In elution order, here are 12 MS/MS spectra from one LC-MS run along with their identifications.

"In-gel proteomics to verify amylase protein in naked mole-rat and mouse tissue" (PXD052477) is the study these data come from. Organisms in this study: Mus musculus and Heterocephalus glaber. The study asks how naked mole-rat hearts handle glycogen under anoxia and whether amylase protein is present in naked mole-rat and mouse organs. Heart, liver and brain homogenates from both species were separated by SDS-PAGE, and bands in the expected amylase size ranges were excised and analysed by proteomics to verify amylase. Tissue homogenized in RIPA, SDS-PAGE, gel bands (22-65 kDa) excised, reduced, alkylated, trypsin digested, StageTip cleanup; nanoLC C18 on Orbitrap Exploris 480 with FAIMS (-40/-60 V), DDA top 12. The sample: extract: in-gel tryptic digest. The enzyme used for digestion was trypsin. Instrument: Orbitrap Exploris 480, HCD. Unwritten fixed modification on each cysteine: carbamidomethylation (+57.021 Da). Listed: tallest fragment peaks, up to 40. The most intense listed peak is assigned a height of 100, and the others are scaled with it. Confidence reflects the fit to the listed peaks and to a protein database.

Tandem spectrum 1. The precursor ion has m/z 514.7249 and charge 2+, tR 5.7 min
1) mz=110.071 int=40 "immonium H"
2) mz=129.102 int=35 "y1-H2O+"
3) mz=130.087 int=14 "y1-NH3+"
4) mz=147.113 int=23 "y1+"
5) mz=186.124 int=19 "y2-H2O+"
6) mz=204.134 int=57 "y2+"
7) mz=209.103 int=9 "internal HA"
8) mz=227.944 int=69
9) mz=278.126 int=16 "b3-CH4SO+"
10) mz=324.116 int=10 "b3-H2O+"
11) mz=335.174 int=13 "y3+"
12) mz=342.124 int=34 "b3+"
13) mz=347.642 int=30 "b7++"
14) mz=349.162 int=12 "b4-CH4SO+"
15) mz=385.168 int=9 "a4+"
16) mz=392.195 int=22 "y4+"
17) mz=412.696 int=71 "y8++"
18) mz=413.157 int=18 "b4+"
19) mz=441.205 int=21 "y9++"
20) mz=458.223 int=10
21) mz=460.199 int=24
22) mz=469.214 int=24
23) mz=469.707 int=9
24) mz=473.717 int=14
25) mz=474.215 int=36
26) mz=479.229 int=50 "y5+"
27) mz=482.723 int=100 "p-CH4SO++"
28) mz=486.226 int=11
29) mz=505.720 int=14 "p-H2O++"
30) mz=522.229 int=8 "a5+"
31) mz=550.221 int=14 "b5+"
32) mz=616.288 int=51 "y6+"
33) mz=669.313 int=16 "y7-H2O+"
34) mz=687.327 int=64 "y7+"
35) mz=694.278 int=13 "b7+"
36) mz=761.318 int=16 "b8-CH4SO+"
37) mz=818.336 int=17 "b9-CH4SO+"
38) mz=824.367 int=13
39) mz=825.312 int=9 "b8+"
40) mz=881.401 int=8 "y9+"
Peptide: M[+15.9949]GHAHSGMGK, probability 0.99
Theoretical neutral mass: 1027.4328 Da

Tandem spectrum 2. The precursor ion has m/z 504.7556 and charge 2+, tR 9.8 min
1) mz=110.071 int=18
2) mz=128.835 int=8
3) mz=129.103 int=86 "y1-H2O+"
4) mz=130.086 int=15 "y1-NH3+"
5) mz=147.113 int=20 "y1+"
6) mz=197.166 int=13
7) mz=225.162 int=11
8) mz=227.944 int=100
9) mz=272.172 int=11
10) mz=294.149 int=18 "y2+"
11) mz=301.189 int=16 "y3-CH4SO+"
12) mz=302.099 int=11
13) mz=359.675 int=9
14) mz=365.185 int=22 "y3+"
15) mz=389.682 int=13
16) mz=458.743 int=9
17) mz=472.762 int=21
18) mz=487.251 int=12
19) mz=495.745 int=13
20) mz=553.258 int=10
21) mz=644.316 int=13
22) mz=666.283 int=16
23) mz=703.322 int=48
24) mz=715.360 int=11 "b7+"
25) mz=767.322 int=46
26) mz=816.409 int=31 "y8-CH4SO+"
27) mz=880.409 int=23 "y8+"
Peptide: KDALESAM[+15.9949]K, probability 0.99
Theoretical neutral mass: 1007.4957 Da

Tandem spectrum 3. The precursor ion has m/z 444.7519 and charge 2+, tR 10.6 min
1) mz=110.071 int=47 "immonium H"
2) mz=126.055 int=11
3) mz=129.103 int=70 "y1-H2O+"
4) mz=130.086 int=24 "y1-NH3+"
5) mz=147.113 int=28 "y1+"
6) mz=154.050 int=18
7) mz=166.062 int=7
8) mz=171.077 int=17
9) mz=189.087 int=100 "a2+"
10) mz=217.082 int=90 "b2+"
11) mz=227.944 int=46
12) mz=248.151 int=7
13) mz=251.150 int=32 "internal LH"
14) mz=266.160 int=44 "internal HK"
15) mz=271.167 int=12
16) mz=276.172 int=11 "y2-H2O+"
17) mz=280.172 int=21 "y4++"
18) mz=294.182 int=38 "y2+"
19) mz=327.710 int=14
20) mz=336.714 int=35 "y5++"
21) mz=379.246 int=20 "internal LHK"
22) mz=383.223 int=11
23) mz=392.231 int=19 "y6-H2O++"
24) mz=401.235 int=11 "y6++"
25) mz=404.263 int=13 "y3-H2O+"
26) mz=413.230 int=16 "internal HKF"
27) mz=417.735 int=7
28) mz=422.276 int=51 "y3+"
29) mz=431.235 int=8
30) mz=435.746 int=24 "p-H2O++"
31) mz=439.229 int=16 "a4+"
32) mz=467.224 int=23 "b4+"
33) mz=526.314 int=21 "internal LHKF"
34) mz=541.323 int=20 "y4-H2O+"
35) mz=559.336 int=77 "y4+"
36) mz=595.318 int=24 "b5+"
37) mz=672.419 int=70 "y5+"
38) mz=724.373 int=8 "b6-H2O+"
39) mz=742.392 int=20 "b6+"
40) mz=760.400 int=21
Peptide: SELHKFK, probability 0.99
Theoretical neutral mass: 887.4865 Da

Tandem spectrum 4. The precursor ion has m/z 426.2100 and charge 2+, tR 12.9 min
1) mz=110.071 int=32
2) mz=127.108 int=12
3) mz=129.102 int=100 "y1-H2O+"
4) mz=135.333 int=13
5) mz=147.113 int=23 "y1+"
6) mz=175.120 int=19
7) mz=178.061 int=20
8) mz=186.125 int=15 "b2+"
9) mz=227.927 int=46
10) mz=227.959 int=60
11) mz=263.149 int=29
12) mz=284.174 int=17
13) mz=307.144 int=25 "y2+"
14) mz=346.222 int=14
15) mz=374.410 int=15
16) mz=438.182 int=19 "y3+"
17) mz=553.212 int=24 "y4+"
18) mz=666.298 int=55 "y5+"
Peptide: GKLDMCK, probability 0.99
Theoretical neutral mass: 850.4041 Da

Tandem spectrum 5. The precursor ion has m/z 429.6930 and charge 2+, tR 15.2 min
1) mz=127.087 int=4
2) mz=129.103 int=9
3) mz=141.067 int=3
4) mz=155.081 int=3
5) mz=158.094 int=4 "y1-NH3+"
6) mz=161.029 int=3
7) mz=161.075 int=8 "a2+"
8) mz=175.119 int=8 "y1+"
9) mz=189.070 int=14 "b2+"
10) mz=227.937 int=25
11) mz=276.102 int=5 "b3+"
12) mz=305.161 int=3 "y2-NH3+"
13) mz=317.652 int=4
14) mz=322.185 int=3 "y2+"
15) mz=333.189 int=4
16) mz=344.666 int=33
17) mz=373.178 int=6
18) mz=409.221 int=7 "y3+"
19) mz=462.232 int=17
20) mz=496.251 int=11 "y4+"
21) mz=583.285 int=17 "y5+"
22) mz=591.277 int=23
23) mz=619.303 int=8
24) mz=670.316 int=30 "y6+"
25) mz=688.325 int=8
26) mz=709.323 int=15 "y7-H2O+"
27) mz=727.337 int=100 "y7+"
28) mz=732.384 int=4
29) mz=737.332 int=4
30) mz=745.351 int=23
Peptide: MGSSSSFR, probability 0.99
Theoretical neutral mass: 857.3702 Da

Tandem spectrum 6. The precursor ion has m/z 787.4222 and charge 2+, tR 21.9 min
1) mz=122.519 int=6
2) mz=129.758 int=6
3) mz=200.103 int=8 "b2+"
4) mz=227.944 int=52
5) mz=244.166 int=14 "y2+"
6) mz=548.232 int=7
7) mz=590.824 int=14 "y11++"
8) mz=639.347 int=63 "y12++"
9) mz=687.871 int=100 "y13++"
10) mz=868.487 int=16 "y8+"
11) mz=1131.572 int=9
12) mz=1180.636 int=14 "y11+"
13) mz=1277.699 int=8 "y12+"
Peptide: AQPPPSQPLAQSQPK, probability 0.90
Theoretical neutral mass: 1572.8260 Da

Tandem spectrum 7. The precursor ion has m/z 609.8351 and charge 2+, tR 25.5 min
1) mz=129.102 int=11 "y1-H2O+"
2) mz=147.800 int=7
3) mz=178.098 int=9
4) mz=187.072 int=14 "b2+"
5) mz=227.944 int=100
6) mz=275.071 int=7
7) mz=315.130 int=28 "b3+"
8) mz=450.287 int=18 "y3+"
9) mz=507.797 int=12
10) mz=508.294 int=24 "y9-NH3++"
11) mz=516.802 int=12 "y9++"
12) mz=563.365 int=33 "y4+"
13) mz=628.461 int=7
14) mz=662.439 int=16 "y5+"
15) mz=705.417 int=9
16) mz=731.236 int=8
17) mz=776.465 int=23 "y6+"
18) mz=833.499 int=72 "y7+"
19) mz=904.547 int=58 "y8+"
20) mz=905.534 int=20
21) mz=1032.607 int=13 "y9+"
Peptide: ADQAGNVIFRK, probability 0.99
Theoretical neutral mass: 1217.6517 Da

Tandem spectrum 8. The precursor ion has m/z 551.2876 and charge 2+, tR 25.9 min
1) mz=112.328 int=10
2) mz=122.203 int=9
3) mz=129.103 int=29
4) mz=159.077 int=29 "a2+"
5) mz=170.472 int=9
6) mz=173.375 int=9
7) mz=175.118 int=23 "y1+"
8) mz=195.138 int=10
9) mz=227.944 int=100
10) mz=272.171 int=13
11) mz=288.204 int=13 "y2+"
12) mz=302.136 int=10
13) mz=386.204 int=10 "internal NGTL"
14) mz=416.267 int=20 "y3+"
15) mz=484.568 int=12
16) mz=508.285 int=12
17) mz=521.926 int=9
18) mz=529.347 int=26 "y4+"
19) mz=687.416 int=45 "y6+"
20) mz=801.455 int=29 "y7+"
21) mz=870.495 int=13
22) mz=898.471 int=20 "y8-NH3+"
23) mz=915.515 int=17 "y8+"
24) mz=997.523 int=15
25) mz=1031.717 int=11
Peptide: DANNGTLQLR, probability 0.99
Theoretical neutral mass: 1100.5574 Da

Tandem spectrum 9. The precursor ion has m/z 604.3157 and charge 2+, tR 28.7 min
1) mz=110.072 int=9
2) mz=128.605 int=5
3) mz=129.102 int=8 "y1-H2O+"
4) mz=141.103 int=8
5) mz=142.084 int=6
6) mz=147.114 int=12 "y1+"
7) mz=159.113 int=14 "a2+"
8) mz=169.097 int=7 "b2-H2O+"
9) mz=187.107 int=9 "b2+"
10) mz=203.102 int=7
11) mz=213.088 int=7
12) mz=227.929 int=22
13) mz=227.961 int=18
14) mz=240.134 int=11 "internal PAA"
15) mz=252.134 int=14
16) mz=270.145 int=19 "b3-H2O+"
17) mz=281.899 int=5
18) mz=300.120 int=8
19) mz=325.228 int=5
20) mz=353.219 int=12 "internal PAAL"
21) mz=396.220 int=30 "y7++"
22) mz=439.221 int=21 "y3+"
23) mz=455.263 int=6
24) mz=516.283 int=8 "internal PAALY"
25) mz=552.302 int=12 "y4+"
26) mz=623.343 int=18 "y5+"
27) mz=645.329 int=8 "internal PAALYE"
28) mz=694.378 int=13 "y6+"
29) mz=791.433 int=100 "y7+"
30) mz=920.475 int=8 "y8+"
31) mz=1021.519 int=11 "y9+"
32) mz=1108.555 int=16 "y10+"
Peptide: VSTEPAALYEK, probability 0.99
Theoretical neutral mass: 1206.6132 Da

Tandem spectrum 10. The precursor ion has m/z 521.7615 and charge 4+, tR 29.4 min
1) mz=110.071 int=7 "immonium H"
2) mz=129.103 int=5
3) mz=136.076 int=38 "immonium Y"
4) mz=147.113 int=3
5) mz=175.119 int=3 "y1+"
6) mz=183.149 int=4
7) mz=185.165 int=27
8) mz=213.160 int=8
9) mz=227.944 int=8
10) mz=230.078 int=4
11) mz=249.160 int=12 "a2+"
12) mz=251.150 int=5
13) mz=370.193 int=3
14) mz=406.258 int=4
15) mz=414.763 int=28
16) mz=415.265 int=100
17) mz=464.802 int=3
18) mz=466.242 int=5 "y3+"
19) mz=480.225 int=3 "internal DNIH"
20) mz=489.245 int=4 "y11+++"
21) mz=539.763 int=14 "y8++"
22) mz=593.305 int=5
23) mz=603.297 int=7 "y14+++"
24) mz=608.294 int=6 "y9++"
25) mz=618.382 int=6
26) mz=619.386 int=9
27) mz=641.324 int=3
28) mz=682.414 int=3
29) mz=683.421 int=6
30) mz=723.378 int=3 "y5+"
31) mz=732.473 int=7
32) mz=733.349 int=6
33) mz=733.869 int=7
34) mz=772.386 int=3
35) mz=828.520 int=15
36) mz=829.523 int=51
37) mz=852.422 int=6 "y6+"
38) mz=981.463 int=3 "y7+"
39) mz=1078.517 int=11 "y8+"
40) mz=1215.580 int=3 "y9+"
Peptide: YLDNIHLHPEEEKYQR, probability 0.99
Theoretical neutral mass: 2083.0123 Da

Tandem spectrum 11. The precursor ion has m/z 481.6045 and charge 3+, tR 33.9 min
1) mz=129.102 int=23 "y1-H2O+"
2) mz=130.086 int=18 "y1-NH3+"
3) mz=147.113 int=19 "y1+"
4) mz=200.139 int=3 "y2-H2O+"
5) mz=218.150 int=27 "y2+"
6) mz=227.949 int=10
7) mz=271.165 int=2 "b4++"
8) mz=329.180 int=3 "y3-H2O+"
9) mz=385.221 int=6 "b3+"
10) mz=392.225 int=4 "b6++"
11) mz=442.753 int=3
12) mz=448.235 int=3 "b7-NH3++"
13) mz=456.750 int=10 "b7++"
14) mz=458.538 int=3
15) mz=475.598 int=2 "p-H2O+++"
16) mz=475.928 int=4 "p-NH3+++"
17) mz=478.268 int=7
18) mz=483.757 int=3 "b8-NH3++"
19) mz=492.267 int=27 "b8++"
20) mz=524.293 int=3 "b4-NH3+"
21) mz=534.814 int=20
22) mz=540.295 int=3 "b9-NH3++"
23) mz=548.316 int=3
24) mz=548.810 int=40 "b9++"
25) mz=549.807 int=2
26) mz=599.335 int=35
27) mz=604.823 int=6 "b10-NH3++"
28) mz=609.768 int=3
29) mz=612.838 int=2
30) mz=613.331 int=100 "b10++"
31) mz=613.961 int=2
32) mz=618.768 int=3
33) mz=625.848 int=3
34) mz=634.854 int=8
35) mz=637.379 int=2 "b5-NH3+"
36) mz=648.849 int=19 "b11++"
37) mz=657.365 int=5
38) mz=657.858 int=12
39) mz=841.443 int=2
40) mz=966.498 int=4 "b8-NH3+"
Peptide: RLDRLEEALEAK, probability 0.99
Theoretical neutral mass: 1441.7889 Da

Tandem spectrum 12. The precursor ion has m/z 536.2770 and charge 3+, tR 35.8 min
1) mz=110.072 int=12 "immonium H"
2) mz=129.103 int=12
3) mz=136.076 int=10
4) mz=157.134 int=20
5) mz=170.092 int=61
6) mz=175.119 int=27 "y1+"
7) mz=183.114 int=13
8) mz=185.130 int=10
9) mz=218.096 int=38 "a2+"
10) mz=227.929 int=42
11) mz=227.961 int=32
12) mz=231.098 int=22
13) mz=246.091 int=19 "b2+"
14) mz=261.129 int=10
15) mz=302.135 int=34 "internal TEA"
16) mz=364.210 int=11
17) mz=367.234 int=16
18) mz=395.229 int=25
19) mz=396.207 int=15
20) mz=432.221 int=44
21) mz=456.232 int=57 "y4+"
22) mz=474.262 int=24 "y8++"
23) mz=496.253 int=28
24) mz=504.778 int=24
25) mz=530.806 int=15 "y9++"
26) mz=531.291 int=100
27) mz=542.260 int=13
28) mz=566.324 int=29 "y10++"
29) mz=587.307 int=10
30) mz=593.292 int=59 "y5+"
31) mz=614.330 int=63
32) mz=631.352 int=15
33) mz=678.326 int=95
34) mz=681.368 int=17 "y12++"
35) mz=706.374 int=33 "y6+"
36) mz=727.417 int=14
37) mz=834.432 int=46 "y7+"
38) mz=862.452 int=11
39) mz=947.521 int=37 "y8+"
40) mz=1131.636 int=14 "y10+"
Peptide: NMTEALLQLHGHSR, probability 0.99
Theoretical neutral mass: 1605.8046 Da